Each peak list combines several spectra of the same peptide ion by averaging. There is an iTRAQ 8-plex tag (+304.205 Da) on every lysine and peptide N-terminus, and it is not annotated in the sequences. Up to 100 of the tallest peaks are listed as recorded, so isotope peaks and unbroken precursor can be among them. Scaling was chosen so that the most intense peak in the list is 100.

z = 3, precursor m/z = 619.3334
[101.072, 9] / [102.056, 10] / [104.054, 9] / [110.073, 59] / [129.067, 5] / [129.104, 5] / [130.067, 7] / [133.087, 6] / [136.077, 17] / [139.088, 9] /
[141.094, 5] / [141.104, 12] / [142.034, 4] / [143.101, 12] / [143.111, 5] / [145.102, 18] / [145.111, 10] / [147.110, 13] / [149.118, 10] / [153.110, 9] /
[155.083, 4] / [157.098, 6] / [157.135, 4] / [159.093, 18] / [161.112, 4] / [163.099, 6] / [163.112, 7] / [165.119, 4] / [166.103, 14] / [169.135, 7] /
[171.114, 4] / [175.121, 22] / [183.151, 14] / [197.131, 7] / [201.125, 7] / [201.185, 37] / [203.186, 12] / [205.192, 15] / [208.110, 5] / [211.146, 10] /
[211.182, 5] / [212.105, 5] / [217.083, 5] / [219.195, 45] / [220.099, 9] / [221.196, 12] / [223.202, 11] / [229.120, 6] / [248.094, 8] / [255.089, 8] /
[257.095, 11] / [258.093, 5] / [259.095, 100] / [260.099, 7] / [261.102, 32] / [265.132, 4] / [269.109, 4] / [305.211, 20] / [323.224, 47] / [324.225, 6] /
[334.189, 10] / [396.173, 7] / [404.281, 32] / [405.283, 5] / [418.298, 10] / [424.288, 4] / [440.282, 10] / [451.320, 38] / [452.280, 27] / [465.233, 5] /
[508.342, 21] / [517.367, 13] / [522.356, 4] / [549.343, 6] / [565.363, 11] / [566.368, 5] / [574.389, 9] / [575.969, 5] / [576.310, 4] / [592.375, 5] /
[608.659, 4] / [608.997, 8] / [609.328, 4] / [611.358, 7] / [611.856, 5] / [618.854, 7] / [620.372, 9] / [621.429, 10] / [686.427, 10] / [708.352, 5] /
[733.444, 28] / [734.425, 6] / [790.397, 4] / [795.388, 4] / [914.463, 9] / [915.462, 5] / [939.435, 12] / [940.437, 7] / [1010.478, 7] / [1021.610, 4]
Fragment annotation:
ion	m/z
y(1)	175.121
y(5)	708.352
y(6)	795.388
y(8)	939.435
y(9)	1010.478
b(1)	404.281
b(2)	517.367
b(4)	733.444
imm E	102.056
imm W	159.093
intact tag	305.211
b(1) iso1	405.283
y(8) iso1	940.437
Top hit: VITDIAGSSAWFER
Est. probability: 90%
Close rivals: none found
Mods: only the fixed ones
Explained intensity: 15%
Bonds covered: 8 of 13
From protein: Nicotinamide-nucleotide amidohydrolase PncC (pncC, P0A6G3)
Location: 38-51
Organism: Escherichia coli

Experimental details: Species sampled: Escherichia coli. The fragmentation method was HCD.